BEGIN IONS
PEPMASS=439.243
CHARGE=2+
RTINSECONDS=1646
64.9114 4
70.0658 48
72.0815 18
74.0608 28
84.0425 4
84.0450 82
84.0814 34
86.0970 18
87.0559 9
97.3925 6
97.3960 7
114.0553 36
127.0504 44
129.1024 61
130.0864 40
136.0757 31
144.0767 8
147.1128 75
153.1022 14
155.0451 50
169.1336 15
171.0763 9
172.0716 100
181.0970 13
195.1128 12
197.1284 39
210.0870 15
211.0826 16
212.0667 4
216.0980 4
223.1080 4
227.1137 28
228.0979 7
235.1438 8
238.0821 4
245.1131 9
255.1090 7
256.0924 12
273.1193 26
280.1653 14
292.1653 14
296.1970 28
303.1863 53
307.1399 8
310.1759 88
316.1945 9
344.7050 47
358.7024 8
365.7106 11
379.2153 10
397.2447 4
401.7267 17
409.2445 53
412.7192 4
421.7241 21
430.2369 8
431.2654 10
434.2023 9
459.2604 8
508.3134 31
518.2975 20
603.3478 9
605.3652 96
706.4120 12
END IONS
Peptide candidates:
1. GNTPVVYK - confident, 99%
Mods: none
Molecular formula: C40H64N10O12
Monoisotopic mass: 876.4705 Da
Intensity explained: 69%
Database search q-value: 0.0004
Neutral mass: 876.471 Da
What each peak is:
- 70.0658: imm(P)
- 72.0815: imm(V)
- 74.0608: imm(T)
- 84.0814: imm(K-17)
- 87.0559: imm(N)
- 129.1024: y_1-18
- 130.0864: y_1-17
- 136.0757: imm(Y)
- 144.0767: a_2
- 147.1128: y_1
- 155.0451: b_2-17
- 169.1336: int PV-28
- 172.0716: b_2
- 197.1284: int PV
- 216.0980: int NT
- 255.1090: b_3-18
- 256.0924: b_3-17
- 273.1193: b_3
- 292.1653: y_2-18
- 296.1970: int PVV
- 303.1863: y_5^2+
- 310.1759: y_2
- 344.7050: y_6-18^2+
- 397.2447: int TPVV
- 401.7267: y_7-18^2+
- 409.2445: y_3
- 430.2369: p-18^2+
- 459.2604: int PVVY
- 508.3134: y_4
- 605.3652: y_5
- 706.4120: y_6

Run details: The sample was prepared from Porites lobata. Coral host S9 fraction in 6 M urea, centrifuged to remove zooxanthellae; reduced, alkylated, trypsin-digested; nanoLC C18 (5-35% acetonitrile, 90 min) on Q Exactive, top-20 DDA, triplicate injections, QC every 5th injection. Digestion was done with trypsin. The peptide ions were fragmented by HCD; the mass spectrometer was Q Exactive.